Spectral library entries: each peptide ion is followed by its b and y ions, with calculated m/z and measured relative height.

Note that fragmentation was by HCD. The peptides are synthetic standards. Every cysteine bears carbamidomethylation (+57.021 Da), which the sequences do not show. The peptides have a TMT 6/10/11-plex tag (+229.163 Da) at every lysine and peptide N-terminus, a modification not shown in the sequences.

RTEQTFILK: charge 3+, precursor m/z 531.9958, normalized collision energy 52
193.639 = 130 "b1^2"
244.163 = 80 "b2^2"
308.684 = 460 "b3^2"
372.714 = 260 "b4^2"
376.276 = 999 "y1"
386.271 = 170 "b1"
423.238 = 190 "b5^2"
487.319 = 50 "b2"
489.360 = 769 "y2"
496.772 = 70 "b6^2"
553.314 = 10 "b7^2"
602.444 = 160 "y3"
616.362 = 370 "b3"
744.420 = 90 "b4"
749.512 = 30 "y4"
845.468 = 60 "b5"
992.536 = 40 "b6"

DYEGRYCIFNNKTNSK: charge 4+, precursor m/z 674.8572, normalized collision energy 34
345.197 = 676 "b1"
376.276 = 999 "y1"
425.716 = 147 "b5^2"
463.308 = 206 "y2"
508.260 = 147 "b2"
518.332 = 88 "y5^2"
575.353 = 88 "y6^2"
577.351 = 176 "y3"
587.263 = 29 "b7^2"
632.375 = 176 "y7^2"
637.303 = 294 "b3"
678.398 = 206 "y4"
687.375 = 294 "y13^3"
694.325 = 59 "b4"
705.909 = 206 "y8^2"
745.374 = 59 "b14^3"
762.451 = 88 "y9^2"
774.384 = 29 "b15^3"
784.744 = 118 "y15^3"
831.383 = 29 "b11^2"
923.998 = 59 "y11^2"

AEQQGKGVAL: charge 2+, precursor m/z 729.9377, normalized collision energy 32
203.139 = 10 "y2"
301.207 = 170 "b1"
430.250 = 260 "b2"
550.827 = 300 "b6^2"
558.308 = 150 "b3"
579.338 = 280 "b7^2"
579.838 = 110 "y9^2"
628.872 = 999 "b8^2"
664.390 = 899 "b9^2"
686.367 = 160 "b4"
716.487 = 40 "y5"
743.389 = 30 "b5"
773.508 = 140 "y6"
901.567 = 100 "y7"
1029.625 = 150 "y8"
1158.668 = 140 "y9"

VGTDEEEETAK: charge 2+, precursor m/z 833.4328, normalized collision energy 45
329.239 = 839 "b1"
376.276 = 929 "y1"
386.260 = 410 "b2"
447.313 = 500 "y2"
487.308 = 170 "b3"
548.361 = 340 "y3"
602.335 = 999 "b4"
677.403 = 160 "y4"
731.377 = 250 "b5"
806.446 = 80 "y5"
860.420 = 230 "b6"
935.488 = 40 "y6"
989.462 = 170 "b7"
1064.531 = 40 "y7"
1118.505 = 90 "b8"
1179.558 = 20 "y8"
1219.553 = 20 "b9"
1290.590 = 20 "b10"
1337.627 = 20 "y10"